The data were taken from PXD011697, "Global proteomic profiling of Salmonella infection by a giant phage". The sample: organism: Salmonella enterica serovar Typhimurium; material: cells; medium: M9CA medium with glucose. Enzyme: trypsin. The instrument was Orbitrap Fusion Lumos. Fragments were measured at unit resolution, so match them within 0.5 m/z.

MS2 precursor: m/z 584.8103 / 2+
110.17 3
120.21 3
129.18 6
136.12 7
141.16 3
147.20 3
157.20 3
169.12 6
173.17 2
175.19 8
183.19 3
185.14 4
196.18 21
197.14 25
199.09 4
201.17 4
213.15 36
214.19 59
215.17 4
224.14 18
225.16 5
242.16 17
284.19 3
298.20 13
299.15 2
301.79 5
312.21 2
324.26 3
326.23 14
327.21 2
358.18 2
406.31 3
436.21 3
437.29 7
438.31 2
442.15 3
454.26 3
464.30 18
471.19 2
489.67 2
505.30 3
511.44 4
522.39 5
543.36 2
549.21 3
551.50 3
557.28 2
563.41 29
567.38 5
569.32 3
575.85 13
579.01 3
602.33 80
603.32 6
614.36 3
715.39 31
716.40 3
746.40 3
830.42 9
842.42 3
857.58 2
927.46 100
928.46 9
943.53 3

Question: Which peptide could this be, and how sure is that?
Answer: QLPDIPVAC(cam)R - very high

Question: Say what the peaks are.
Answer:
mz,ion
157.20,y1-18
175.19,y1
214.19,a2
224.14,b2-18
242.16,b2
358.18,y6(2+)
406.31,y3
436.21,b4-18
437.29,b4-17
438.31,b4-17+i
454.26,b4
464.30,y8(2+)
505.30,y4
567.38,b5
575.85,p-18(2+)
602.33,y5
603.32,y5+i
715.39,y6
716.40,y6+i
746.40,b7-17
830.42,y7
927.46,y8
928.46,y8+i

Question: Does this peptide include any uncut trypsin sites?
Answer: Zero missed sites.

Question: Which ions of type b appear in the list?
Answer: b2, b4 and b5.

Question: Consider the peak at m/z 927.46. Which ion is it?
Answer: m/z 927.46 is due to y8, that is, the last 8 residues (PDIPVACR), charge 1+.

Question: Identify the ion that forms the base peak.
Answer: Assignment for m/z 927.46: y8, i.e. the last 8 residues (PDIPVACR), charge 1+.